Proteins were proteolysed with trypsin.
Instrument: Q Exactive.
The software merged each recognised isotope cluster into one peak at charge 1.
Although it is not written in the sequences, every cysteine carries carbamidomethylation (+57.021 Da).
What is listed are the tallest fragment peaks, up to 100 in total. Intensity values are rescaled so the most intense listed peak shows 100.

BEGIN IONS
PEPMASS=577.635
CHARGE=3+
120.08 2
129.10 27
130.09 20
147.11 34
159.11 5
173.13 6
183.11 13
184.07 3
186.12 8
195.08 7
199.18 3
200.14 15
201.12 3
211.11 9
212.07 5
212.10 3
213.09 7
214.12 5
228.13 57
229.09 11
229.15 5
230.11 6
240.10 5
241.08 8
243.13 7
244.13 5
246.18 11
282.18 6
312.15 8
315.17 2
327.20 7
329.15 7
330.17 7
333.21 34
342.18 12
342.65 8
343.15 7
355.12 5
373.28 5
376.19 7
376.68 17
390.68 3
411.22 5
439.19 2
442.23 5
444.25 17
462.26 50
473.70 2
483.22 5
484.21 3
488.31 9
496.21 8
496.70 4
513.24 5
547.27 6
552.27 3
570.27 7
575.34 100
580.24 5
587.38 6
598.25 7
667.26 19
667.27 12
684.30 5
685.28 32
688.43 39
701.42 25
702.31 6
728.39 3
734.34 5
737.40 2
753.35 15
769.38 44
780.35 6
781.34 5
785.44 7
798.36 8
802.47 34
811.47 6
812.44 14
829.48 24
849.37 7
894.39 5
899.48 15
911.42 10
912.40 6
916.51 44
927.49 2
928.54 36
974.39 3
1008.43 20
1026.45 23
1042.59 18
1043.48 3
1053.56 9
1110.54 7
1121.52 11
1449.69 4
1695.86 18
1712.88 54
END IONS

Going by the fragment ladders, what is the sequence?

For the precursor at m/z 577.635 in charge state 3+, the neutral mass is 1729.883 Da.

y-ion ladder, read starting at the C-terminus, from H2O plus a proton (19.018):
y1 147.11: +128.09 = K
y2 246.18: +99.07 = V
y3 333.21: +87.03 = S
y4 462.26: +129.05 = E
y5 575.34: +113.08 = L/I
y6 688.43: +113.09 = L/I
y7 802.47: +114.04 = N
y8 916.51: +114.04 = N
Step from the final y ion to the whole peptide (MH+): 814.38 = an unresolved gap

b ions in order from the N-terminus, measured from a proton (1.007):
b? 702.31: +701.30 = an unresolved gap
b? 1043.48: +341.17 = an unresolved gap

Given the precursor mass, the b ion at 702.31 and the y ion at 916.51 break bonds that are 113.08 apart: L/I

So far the sequence reads {701.30}LNNLLESVK, with masses in place of the unread parts. L stands for leucine or isoleucine, which have the same mass.

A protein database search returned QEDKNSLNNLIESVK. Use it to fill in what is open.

701.30 = QEDKNS (calculated 701.298)
Peptide mass: 1729.885 Da (calculated).

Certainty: near certain, 99%
Annotated peaks: 147.11 [y1]; 246.18 [y2]; 333.21 [y3]; 462.26 [y4]; 575.34 [y5]; 688.43 [y6]; 802.47 [y7]; 916.51 [y8]; 737.40 [y13++]; 702.31 [b6]; 1043.48 [b9]; 129.10 [y1-H2O]; 130.09 [y1-NH3]; 229.15 [y2-NH3]; 444.25 [y4-H2O]; 785.44 [y7-NH3]; 899.48 [y8-NH3]; 728.39 [y13-H2O++]; 240.10 [b2-H2O]; 241.08 [b2-NH3]; 355.12 [b3-H2O]; 483.22 [b4-H2O]; 484.21 [b4-NH3]; 598.25 [b5-NH3]; 684.30 [b6-H2O]; 685.28 [b6-NH3]; 342.65 [b6-H2O++]; 343.15 [b6-NH3++]; 798.36 [b7-NH3]; 911.42 [b8-H2O]; 912.40 [b8-NH3]; 1026.45 [b9-NH3]; 513.24 [b9-H2O++]; 570.27 [b10-NH3++]; 230.11 [a2]; 173.13 [internal SL-CO]; 183.11 [internal SL-H2O]; 200.14 [internal LN-CO]; 201.12 [internal SL]; 228.13 [internal LN]; 229.09 [internal NN]; 243.13 [internal IE]; 244.13 [internal DK]; 312.15 [internal IES-H2O]; 315.17 [internal NSL]; 330.17 [internal IES]; 342.18 [internal LNN]